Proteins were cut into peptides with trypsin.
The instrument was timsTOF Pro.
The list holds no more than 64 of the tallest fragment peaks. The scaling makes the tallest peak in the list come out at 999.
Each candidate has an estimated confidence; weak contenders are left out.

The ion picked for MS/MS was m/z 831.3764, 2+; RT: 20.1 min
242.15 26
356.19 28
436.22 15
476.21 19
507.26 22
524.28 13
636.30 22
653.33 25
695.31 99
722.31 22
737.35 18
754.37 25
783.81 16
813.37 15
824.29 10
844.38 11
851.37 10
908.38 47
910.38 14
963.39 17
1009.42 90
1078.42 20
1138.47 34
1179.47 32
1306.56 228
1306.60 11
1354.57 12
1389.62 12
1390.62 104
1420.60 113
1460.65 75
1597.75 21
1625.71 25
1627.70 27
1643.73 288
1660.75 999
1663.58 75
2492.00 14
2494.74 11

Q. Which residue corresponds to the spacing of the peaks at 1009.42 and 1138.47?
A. Gap 129.05: glutamate (E), residue mass 129.04.

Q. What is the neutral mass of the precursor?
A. Evaluating 2 × (m/z − 1.00728) gives 1660.738 Da.

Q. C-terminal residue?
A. Arginine [R].

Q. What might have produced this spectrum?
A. QLNPAETGEM(ox)VEGDR
Probability: 0.99
Not ruled out: none

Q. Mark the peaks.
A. 476.21 [y4] | 722.31 [y6] | 908.38 [y8] | 1009.42 [y9] | 1138.47 [y10] | 1306.56 [y12] | 1420.60 [y13] | 242.15 [b2] | 356.19 [b3] | 524.28 [b5] | 653.33 [b6] | 754.37 [b7] | 844.38 [y8-64] | 436.22 [b4-17] | 507.26 [b5-17] | 636.30 [b6-17] | 737.35 [b7-17]

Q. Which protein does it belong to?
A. C1 inhibitor (c1 Inh, Q70W32, Oncorhynchus mykiss), residues 157 to 171; the same sequence is also encoded elsewhere (other genes: 2).

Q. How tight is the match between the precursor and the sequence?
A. The error is +1.2 ppm, given a calculated m/z of 831.3754.

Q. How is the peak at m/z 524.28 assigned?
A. The annotation at m/z 524.28 is b5, which stands for the first 5 residues (QLNPA), charge 1+.